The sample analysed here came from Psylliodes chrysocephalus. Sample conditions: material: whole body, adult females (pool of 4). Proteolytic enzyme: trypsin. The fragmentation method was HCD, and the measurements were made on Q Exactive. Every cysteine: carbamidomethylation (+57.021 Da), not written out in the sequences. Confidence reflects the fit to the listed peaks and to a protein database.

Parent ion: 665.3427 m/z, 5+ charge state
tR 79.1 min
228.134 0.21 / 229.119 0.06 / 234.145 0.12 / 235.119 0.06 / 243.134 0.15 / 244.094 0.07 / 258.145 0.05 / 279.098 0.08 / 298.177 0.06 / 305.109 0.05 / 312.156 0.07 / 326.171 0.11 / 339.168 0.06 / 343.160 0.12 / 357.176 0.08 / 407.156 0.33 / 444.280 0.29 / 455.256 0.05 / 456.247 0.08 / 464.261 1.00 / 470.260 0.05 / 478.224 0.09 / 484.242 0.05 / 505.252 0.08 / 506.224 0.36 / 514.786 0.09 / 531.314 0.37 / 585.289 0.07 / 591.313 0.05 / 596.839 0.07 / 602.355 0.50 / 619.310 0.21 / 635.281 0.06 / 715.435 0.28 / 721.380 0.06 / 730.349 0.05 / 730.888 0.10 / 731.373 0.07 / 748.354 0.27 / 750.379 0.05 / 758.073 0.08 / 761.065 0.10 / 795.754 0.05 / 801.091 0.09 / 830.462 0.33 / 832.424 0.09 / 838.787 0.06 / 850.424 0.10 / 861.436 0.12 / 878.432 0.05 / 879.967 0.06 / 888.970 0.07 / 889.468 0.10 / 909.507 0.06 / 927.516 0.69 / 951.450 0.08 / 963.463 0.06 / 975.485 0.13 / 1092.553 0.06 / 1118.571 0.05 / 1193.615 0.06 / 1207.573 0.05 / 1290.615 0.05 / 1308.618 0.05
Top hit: YDQVIEINLDTLEPHVNGPFTPDLASPISK
Confidence: 99%
Modifications: none | Molecular formula: C150H232N36O49 | Calculated monoisotopic mass: 3321.6769 Da | Matched intensity: 79% | Source protein: Aconitate hydratase, mitochondrial (PSYICH_LOCUS15597, A0A9P0GMS2) | Species: Psylliodes chrysocephalus | Measured neutral mass: 3321.677 Da
Fragment matches:
228.13,int(QV)
229.12,int(LD)
234.15,y2
235.12,int(PH)
243.13,int(IE)
244.09,int(DQ)
279.10,b2
298.18,int(SPI)
326.17,int(PDL)
339.17,int(EIN-H2O)
343.16,int(DQV)
357.18,int(EIN)
407.16,b3
444.28,y4
455.26,y9-H2O^2
456.25,int(DQVI)
464.26,y9^2
470.26,int(QVIE)
484.24,int(PDLAS)
505.25,int(PHVNG)
506.22,b4
514.79,y10^2
531.31,y5
591.31,a5
602.36,y6
619.31,b5
715.44,y7
730.35,b6-H2O
748.35,b6
830.46,y8
861.44,b7
879.97,y17-H2O^2
888.97,y17^2
889.47,y17^2 iso1
909.51,y9-H2O
927.52,y9
975.49,b8